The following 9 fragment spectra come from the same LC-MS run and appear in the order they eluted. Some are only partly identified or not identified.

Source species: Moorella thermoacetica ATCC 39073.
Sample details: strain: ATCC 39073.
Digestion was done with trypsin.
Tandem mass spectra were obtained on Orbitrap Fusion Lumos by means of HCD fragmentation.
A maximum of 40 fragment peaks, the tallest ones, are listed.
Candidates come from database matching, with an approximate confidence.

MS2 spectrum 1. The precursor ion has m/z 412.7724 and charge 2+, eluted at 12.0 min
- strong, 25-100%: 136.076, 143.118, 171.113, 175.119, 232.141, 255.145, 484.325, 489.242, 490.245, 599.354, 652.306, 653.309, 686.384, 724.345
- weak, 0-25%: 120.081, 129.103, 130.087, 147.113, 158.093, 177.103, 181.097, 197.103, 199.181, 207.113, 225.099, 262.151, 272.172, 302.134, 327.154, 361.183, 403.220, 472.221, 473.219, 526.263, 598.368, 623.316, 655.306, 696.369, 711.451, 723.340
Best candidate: LLTRPPK 80%; else anything else 20%
Measured neutral mass: 823.530 Da
Assigned peaks:
147.113,y1
598.368,y5
711.451,y6
484.325,b4
129.103,y1-H2O
130.087,y1-NH3
199.181,a2

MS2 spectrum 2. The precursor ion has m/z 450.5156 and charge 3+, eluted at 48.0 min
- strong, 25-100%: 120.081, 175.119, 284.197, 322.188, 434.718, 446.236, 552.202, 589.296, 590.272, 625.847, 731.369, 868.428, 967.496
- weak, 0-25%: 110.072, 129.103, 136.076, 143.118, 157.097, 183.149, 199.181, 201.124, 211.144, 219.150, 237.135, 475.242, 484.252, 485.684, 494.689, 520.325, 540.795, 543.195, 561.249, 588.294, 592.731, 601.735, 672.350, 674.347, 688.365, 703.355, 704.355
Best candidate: FVDSAEPEDFR with a calcium ion in place of two protons (+37.947 Da); the site is not settled 90%
Measured neutral mass: 1348.525 Da
Assigned peaks:
175.119,y1
322.188,y2
494.689,y8²⁺
552.202,y9²⁺
601.735,y10²⁺
485.684,y8-H2O²⁺
543.195,y9-H2O²⁺
592.731,y10-H2O²⁺
219.150,a2
120.081,immonium F

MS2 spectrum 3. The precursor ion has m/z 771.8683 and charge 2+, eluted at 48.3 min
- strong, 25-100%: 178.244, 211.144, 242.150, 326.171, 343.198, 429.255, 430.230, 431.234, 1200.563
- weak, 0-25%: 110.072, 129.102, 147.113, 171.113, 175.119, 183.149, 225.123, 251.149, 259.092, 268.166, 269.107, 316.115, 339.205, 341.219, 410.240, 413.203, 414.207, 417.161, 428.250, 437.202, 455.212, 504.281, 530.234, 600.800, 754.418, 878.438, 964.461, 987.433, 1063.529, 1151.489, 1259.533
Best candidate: DPEHVETDVEMIK selected as M+1 80%; else anything else 20%
Measured neutral mass: 1541.722 Da (M+1 peak)
Assigned peaks:
147.113,y1
964.461,y8
1063.529,y9
600.800,y10²⁺
1151.489,b10
129.102,y1-H2O
110.072,immonium H

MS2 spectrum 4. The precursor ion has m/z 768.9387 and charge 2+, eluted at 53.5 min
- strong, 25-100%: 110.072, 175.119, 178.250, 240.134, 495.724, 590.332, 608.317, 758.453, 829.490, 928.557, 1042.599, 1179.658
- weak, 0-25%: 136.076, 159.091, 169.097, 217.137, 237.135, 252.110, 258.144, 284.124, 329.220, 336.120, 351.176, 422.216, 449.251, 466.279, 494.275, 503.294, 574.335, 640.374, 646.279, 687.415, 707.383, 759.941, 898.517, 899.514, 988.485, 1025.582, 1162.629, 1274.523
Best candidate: VSAVHNVAAIASGIAR selected as M+1 99%
Modifications: none
Share of listed intensity explained: 78%
Bonds covered: 10 of 15
Measured neutral mass: 1535.863 Da (M+1 peak)
Assigned peaks:
175.119,y1
503.294,y5
574.335,y6
687.415,y7
758.453,y8
829.490,y9
928.557,y10
1042.599,y11
1179.658,y12
590.332,y12²⁺
258.144,b3
494.275,b5
608.317,b6
707.383,b7
1025.582,y11-NH3
1162.629,y12-NH3
169.097,b2-H2O
240.134,b3-H2O
466.279,a5
237.135,VH internal
252.110,HN internal
351.176,VHN internal
422.216,AVHN internal
110.072,immonium H

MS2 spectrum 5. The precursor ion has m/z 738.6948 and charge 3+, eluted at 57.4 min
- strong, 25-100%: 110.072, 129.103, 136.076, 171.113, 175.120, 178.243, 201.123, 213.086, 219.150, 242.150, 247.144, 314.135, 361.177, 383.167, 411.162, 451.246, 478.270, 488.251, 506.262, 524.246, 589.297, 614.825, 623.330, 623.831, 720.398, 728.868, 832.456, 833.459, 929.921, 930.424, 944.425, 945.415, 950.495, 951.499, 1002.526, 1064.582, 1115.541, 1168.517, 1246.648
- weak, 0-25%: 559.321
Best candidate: VAAIDGEYLISHPGHYEGER selected as M+1 90%
Modifications: none
Share of listed intensity explained: 23%
Bonds covered: 6 of 19
Measured neutral mass: 2213.063 Da (M+1 peak)
Assigned peaks:
175.120,y1
944.425,y8
1168.517,y10
929.921,y16²⁺
171.113,b2
242.150,b3
110.072,immonium H
136.076,immonium Y
930.424,y16²⁺ isotope

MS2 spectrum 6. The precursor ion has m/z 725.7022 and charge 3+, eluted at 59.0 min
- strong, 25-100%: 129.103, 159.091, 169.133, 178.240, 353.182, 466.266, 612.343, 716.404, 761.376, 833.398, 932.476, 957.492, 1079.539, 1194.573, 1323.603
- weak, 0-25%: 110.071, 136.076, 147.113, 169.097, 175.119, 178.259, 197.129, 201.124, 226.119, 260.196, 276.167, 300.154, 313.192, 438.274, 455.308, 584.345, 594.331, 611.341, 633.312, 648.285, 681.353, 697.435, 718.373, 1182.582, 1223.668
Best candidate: ADLWVTGHTHVPVLAC[Carbamidomethyl]QGGR selected as M+1 80%; else anything else 20%
Measured neutral mass: 2174.085 Da (M+1 peak)
Assigned peaks:
175.119,y1
648.285,y6
761.376,y7
957.492,y9
300.154,b3
110.071,immonium H
159.091,immonium W

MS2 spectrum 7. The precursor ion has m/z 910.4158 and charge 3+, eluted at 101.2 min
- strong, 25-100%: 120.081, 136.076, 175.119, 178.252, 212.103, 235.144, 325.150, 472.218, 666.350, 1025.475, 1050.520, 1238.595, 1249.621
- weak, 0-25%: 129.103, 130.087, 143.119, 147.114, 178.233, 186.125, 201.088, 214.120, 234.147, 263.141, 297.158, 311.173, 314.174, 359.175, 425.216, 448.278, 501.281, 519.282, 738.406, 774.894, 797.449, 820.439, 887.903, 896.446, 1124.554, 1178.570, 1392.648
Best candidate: GLSN[Deamidated]SADDC[Carbamidomethyl]IFPNVNVETEFGSEVK 55%; else GLSNSADDC[Carbamidomethyl]IFPNVNVETEFGSEVK selected as M+1 25%; else GLSNSADDC[Carbamidomethyl]IFPN[Deamidated]VNVETEFGSEVK 10%
Deamidation and a 13C precursor both add about 1 Da.
Measured neutral mass: 2728.226 Da
Assigned peaks under the best match:
147.114,y1
519.282,y5
666.350,y6
896.446,y8
1025.475,y9
1124.554,y10
1238.595,y11
774.894,y14²⁺
129.103,y1-H2O
130.087,y1-NH3
143.119,a2
311.173,PNV internal
359.175,FPN internal
425.216,PNVN internal
120.081,immonium F

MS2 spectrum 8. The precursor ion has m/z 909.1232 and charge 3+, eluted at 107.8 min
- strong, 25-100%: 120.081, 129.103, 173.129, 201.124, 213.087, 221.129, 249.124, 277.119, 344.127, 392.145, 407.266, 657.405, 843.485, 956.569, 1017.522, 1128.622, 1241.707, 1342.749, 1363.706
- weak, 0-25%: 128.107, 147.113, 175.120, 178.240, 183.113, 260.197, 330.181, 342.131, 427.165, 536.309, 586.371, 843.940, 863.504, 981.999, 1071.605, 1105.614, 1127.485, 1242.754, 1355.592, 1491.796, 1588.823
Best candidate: VTFEDVAGADEVKEELEEVVEFLK selected as M+1 90%
Modifications: none
Share of listed intensity explained: 39%
Bonds covered: 10 of 23
Measured neutral mass: 2724.348 Da (M+1 peak)
Assigned peaks:
147.113,y1
260.197,y2
407.266,y3
536.309,y4
1105.614,y9
1363.706,y11
1491.796,y12
981.999,y17²⁺
1017.522,y18²⁺
201.124,b2
129.103,y1-H2O
183.113,b2-H2O
330.181,b3-H2O
173.129,a2
392.145,FED internal
120.081,immonium F

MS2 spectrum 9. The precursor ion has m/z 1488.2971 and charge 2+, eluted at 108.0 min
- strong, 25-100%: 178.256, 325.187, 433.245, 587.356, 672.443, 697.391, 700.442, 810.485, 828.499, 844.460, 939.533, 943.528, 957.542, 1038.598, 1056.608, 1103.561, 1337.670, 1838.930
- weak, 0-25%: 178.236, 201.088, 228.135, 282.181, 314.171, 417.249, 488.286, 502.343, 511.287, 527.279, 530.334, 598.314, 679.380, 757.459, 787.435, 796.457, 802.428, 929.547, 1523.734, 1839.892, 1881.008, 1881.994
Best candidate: AELVTPTGAALITTLADSFGPFPAMNLTR 80%; else anything else 20%
Measured neutral mass: 2974.580 Da
Assigned peaks:
802.428,y7
1103.561,y10
1337.670,y12
1523.734,y14
1838.930,y17
201.088,b2
314.171,b3